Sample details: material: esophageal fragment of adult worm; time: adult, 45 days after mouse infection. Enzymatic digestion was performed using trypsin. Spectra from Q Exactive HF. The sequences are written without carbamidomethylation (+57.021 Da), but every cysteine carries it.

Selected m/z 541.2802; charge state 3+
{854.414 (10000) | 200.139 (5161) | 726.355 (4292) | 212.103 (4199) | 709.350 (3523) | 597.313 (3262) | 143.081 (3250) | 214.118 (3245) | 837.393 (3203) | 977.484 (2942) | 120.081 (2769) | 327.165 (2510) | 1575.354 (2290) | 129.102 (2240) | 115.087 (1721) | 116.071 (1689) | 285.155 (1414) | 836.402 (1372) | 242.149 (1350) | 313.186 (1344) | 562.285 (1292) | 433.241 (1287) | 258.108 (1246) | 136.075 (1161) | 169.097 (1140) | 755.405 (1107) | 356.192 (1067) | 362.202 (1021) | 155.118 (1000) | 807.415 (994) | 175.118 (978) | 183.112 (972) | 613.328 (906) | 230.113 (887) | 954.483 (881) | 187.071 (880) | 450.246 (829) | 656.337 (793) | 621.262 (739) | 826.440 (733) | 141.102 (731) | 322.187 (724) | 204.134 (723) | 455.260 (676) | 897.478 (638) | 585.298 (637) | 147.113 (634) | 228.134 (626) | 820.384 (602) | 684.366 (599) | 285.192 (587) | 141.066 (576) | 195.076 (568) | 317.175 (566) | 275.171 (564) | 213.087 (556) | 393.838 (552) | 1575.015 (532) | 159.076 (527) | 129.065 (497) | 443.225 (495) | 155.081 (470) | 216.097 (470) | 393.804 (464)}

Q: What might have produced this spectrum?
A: AAAVAATQAAAAAAANPNP
ID confidence: 99%
Other contenders: -

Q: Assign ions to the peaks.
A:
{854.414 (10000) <none> | 200.139 (5161) <none> | 726.355 (4292) <none> | 212.103 (4199) <y2-H2O> | 709.350 (3523) <none> | 597.313 (3262) <none> | 143.081 (3250) <b2> | 214.118 (3245) <b3> | 837.393 (3203) <none> | 977.484 (2942) <none> | 120.081 (2769) <none> | 327.165 (2510) <y3> | 1575.354 (2290) <none> | 129.102 (2240) <none> | 115.087 (1721) <a2> | 116.071 (1689) <y1> | 285.155 (1414) <none> | 836.402 (1372) <none> | 242.149 (1350) <none> | 313.186 (1344) <b4> | 562.285 (1292) <none> | 433.241 (1287) <none> | 258.108 (1246) <none> | 136.075 (1161) <none> | 169.097 (1140) <none> | 755.405 (1107) <b9> | 356.192 (1067) <none> | 362.202 (1021) <none> | 155.118 (1000) <none> | 807.415 (994) <none> | 175.118 (978) <none> | 183.112 (972) <none> | 613.328 (906) <none> | 230.113 (887) <y2> | 954.483 (881) <none> | 187.071 (880) <none> | 450.246 (829) <none> | 656.337 (793) <none> | 621.262 (739) <none> | 826.440 (733) <b10> | 141.102 (731) <none> | 322.187 (724) <none> | 204.134 (723) <none> | 455.260 (676) <b6> | 897.478 (638) <b11> | 585.298 (637) <none> | 147.113 (634) <none> | 228.134 (626) <none> | 820.384 (602) <none> | 684.366 (599) <b8> | 285.192 (587) <a4> | 141.066 (576) <none> | 195.076 (568) <none> | 317.175 (566) <none> | 275.171 (564) <none> | 213.087 (556) <y2-NH3> | 393.838 (552) <none> | 1575.015 (532) <none> | 159.076 (527) <none> | 129.065 (497) <none> | 443.225 (495) <none> | 155.081 (470) <none> | 216.097 (470) <none> | 393.804 (464) <none>}
Probably mixed in: ADALQAGASQFEASAGK (3+), giving y1 147.11, b2 187.07, y2 204.13, b3 258.11, y3 275.17, y4 362.20, y5 433.24, y6 562.29, y7 709.35